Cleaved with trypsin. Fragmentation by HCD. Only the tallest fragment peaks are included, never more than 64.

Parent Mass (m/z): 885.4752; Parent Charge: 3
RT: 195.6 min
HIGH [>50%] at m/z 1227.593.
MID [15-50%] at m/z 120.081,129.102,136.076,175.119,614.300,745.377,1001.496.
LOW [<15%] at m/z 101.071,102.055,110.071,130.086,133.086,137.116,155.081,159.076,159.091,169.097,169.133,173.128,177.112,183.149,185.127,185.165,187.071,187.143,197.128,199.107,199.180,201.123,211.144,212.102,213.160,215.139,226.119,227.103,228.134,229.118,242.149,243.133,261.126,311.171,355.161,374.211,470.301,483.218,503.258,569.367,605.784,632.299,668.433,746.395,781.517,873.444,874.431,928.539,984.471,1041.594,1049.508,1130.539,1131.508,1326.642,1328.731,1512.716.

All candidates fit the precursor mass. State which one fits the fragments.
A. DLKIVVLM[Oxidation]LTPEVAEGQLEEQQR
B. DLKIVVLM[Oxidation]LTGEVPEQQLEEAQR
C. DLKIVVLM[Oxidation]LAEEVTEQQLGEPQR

B, which is DLKIVVLM[Oxidation]LTGEVPEQQLEEAQR. How many b and y ions match? 8 for A, 19 for B and 7 for C.

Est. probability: 0.99
Fragment matches:
101.071,immonium Q
102.055,immonium E
159.076,internal TG
169.133,internal VP-CO
175.119,y1
185.165,internal IV-CO
187.071,internal GE
187.143,internal LT-CO
197.128,internal VP
199.107,internal PE-CO
201.123,a2
213.160,internal IV
215.139,internal LT
227.103,internal PE
229.118,b2
242.149,internal QL
243.133,internal LE
261.126,internal LM[Oxidation]
355.161,internal PEQ
374.211,y3
470.301,b4
483.218,internal PEQQ
503.258,y4
569.367,b5
605.784,y10-NH3^2+
614.300,y10^2+
632.299,y5
668.433,b6
745.377,y6
781.517,b7
873.444,y7
928.539,b8
984.471,y8-NH3
1001.496,y8
1130.539,y9
1227.593,y10
1326.642,y11
1328.731,b12
1512.716,y13